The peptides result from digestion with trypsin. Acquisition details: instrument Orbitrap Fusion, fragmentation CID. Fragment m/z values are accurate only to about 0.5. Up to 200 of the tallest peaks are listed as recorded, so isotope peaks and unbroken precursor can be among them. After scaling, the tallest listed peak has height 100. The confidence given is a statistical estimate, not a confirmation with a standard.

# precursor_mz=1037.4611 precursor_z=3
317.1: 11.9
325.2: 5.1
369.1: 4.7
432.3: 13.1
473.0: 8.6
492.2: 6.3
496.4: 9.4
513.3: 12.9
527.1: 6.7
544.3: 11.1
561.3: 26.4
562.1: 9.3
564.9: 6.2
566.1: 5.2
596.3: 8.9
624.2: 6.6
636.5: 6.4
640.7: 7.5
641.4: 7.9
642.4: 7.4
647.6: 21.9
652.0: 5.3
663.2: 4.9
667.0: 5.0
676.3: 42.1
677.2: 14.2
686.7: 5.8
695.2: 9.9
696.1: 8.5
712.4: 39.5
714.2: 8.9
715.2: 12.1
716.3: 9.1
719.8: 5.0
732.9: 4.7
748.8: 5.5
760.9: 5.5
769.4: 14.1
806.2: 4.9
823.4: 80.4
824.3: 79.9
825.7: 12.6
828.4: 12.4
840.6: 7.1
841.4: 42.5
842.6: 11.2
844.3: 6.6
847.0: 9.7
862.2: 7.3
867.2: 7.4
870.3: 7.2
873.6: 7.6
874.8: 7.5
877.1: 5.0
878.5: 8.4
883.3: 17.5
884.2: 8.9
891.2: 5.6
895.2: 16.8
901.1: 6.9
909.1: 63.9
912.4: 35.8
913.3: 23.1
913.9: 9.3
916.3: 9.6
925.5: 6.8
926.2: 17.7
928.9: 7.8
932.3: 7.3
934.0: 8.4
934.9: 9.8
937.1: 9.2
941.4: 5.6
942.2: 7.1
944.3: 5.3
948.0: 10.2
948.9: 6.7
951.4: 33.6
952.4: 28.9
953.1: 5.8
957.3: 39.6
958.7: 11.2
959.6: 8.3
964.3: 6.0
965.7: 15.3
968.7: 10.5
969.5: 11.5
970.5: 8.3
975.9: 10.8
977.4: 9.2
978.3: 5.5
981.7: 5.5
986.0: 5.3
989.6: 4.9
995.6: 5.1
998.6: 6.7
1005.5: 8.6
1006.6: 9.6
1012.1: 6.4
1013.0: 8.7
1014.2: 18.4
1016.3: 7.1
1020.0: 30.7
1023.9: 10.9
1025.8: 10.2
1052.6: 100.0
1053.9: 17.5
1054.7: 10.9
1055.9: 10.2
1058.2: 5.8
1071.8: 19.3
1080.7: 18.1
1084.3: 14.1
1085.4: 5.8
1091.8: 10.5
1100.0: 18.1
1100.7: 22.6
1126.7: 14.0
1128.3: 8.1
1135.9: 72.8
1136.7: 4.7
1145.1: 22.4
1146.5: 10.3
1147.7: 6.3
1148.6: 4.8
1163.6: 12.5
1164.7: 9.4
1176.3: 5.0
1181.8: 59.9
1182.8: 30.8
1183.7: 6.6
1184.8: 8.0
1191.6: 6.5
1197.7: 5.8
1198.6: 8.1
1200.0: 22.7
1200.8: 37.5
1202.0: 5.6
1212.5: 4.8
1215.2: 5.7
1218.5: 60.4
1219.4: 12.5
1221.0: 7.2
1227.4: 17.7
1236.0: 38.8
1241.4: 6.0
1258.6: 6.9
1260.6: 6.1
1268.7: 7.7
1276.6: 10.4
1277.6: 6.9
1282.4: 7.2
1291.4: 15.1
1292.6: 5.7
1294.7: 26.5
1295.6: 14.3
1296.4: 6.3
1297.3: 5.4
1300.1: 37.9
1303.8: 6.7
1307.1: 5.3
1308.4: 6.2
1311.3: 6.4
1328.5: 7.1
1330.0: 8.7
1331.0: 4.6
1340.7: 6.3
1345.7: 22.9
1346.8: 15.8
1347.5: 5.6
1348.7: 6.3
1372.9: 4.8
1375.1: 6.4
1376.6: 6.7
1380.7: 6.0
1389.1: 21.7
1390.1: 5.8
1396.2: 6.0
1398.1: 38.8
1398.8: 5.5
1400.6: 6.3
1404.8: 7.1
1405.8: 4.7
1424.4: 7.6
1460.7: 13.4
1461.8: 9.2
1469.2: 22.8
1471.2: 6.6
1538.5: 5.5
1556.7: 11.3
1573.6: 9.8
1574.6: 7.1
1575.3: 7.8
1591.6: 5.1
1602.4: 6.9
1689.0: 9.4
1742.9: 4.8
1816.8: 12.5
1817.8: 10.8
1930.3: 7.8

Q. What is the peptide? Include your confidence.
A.
* ANMPVQAEAGDNFDLNELETQFDEQER 99%

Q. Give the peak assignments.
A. 1052.6 y8, 823.4 y6, 1135.9 y19++, 909.1 b17++, 1218.5 b22++, 841.4 b8, 676.3 y5, 957.3 y15++, 712.4 b7, 1236.0 y21++, 1398.1 y24++, 912.4 b9, 951.4 y7, 1294.7 y10, 561.3 y4, 913.3 b9 isotope, 1345.7 b13, 1200.0 y20++, 1071.8 y17++ or b20-H2O++, 1014.2 y16++, 1100.0 y18++, 1080.7 b20++, 883.3 y14++, 1346.8 b13 isotope, 965.7 b18++, 1295.6 y10 isotope, 677.2 y5 isotope, 769.4 y12++, 1460.7 b14, 432.3 y3, 513.3 b5, 1816.8 b17, 317.1 b3, 969.5 b10, 842.6 b8 isotope, 1817.8 b17 isotope, 1573.6 b15, 1461.8 b14 isotope, 970.5 b10 isotope, 1198.6 b12, 641.4 b6, 1574.6 b15 isotope

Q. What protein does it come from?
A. V-type proton ATPase subunit a (PAPYR_10425, A0ABQ8U8U1), residues 83 to 109.